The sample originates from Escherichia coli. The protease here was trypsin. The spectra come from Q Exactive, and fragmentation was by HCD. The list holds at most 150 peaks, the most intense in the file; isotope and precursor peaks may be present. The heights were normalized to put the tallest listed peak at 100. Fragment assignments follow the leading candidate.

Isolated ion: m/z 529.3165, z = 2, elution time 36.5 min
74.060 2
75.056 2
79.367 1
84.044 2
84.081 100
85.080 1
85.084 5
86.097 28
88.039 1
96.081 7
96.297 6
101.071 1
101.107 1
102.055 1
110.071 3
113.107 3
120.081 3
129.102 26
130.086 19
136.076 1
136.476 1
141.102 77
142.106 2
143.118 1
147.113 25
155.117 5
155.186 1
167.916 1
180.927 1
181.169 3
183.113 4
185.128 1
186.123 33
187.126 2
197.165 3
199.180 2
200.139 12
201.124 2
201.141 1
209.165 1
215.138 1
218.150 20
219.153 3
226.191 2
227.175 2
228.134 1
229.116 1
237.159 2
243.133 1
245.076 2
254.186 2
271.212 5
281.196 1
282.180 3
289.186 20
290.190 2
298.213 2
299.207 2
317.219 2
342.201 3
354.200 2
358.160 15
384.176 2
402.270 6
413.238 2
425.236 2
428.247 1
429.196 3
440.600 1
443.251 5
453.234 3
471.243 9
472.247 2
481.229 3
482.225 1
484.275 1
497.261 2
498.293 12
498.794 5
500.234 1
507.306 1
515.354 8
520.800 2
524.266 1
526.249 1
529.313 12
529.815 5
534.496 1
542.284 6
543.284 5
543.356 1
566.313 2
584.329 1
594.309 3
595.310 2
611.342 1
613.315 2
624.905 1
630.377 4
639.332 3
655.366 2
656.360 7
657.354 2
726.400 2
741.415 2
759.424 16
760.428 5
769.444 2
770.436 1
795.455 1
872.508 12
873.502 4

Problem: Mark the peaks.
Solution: [(84.044, "E-H2O immonium"), (84.081, "K-NH3 immonium"), (85.084, "K-NH3 immonium isotope"), (86.097, "L/I immonium"), (88.039, "D immonium"), (101.107, "K immonium"), (102.055, "E immonium"), (129.102, "y(1)-H2O"), (130.086, "y(1)-NH3"), (147.113, "y(1)"), (186.123, "b(1)"), (187.126, "b(1) isotope"), (200.139, "y(2)-H2O"), (201.124, "y(2)-NH3"), (201.141, "y(2)-H2O isotope"), (218.150, "y(2)"), (219.153, "y(2) isotope"), (271.212, "a(2)"), (281.196, "b(2)-H2O"), (282.180, "b(2)-NH3"), (289.186, "y(3)"), (290.190, "y(3) isotope"), (298.213, "internal LLA"), (299.207, "b(2)"), (342.201, "internal DLL"), (358.160, "internal LED"), (402.270, "y(4)"), (413.238, "internal DLLA"), (428.247, "b(3)"), (471.243, "internal LEDL"), (472.247, "internal LEDL isotope"), (515.354, "y(5)"), (520.800, "prec-NH3²⁺"), (526.249, "b(4)-NH3"), (529.313, "prec²⁺"), (529.815, "prec²⁺ isotope"), (630.377, "y(6)"), (639.332, "b(5)-NH3"), (656.360, "b(5)"), (741.415, "y(7)-H2O"), (759.424, "y(7)"), (760.428, "y(7) isotope"), (769.444, "b(6)"), (872.508, "y(8)")]

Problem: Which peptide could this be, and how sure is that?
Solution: [+57.0215]-KLEDLLAAK, probability 0.85 or K[+57.0215]LEDLLAAK, probability 0.05
The fragments leave the site open.

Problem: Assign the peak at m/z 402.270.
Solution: m/z 402.270 is due to y(4), that is, the last 4 residues (LAAK), charge 1+.

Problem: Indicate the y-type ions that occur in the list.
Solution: y1, y2, y3, y4, y5, y6, y7 and y8.

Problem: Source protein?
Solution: Transaldolase A (talA, P0A869), residues 307 to 315.

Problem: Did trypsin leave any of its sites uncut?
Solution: 1, located after K1.